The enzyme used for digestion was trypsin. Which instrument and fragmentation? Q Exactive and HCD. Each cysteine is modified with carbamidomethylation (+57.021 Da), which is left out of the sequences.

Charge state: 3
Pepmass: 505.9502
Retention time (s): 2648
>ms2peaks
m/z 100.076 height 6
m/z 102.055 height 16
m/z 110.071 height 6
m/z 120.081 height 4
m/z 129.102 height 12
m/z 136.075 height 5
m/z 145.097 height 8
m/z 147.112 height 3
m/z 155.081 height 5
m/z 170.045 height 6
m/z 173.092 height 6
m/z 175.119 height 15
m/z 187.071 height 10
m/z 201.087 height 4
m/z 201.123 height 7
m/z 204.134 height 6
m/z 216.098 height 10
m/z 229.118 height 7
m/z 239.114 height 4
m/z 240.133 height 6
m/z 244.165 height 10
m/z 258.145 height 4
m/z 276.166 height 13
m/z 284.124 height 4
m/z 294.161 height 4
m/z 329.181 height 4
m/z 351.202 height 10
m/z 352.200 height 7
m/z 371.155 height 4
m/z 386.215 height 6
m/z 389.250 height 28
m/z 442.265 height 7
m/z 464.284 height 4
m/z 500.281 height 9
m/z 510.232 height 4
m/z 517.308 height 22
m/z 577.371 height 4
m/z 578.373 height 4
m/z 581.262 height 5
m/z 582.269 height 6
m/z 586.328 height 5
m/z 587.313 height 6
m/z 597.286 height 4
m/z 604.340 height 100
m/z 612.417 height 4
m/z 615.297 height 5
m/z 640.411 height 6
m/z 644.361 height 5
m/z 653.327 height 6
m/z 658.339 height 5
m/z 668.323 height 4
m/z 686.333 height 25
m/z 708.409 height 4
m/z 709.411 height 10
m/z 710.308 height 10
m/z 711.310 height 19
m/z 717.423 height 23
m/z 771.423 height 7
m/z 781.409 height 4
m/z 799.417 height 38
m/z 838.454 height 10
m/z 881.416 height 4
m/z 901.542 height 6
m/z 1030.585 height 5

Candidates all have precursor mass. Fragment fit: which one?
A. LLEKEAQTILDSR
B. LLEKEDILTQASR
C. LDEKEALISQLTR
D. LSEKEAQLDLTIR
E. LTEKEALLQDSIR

C = LDEKEALISQLTR. The counts of b and y ions that match are 1 for A, 1 for B, 13 for C, 6 for D and 1 for E.

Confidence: 99%
Peak assignments: y1+ at 175.119, y2+ at 276.166, y3+ at 389.250, y4+ at 517.308, y5+ at 604.340, y6+ at 717.423, y8+ at 901.542, y9+ at 1030.585, y11++ at 644.361, b2+ at 229.118, b5+ at 615.297, b6+ at 686.333, b7+ at 799.417, y5-H2O+ at 586.328, y5-NH3+ at 587.313, y5-NH3++ at 294.161, b5-H2O+ at 597.286, b6-H2O+ at 668.323, b7-H2O+ at 781.409, a2+ at 201.123, a6+ at 658.339, a7+ at 771.423, EA-CO internal at 173.092, EA internal at 201.087, SQ internal at 216.098, EK-H2O internal at 240.133, EK internal at 258.145, KEA internal at 329.181, KEAL internal at 442.265, Imm-E at 102.055